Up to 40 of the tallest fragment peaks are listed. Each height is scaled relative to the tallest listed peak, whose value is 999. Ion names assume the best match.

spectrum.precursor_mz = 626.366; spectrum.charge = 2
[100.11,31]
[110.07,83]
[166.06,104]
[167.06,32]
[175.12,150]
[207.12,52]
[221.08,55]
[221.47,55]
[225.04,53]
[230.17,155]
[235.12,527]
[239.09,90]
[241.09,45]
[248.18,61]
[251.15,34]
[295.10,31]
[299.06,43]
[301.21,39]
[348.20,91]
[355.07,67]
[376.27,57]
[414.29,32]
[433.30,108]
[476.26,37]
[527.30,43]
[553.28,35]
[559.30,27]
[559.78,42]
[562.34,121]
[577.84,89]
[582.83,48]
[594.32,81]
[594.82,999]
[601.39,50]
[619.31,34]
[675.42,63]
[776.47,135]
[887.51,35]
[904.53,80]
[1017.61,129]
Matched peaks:
376.27,y1
433.30,y2
562.34,y3
675.42,y4
776.47,y5
904.53,y6
1017.61,y7
577.84,y8++
235.12,b2
348.20,b3
476.26,b4
887.51,y6-NH3
559.30,b5-H2O
207.12,a2
251.15,HL internal
110.07,immonium H
230.17,cleaved tag
Best hit: PHLQTIEGK[TMT6plex] (high, 99%)
Mods: a TMT 6/10/11-plex tag on K9; Molecular formula: C53[13C]4H95N14[15N]O16; Intensity explained: 45%; Bonds covered: 8 of 8; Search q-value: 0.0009; From protein: 6,7-dimethyl-8-ribityllumazine synthase (ribH, A0ABX6NGA3); Species: Oceanidesulfovibrio marinus; Observed mass: 1250.717 Da; Stretches of unproven order: none

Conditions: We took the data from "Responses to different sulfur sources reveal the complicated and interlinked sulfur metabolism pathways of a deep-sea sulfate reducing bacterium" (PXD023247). The sample was prepared from Oceanidesulfovibrio marinus. Conditions of this sample: run type: fraction series; strain: CS1; material: cells. Proteolysis was carried out with trypsin. Acquisition: HCD on Q Exactive Plus.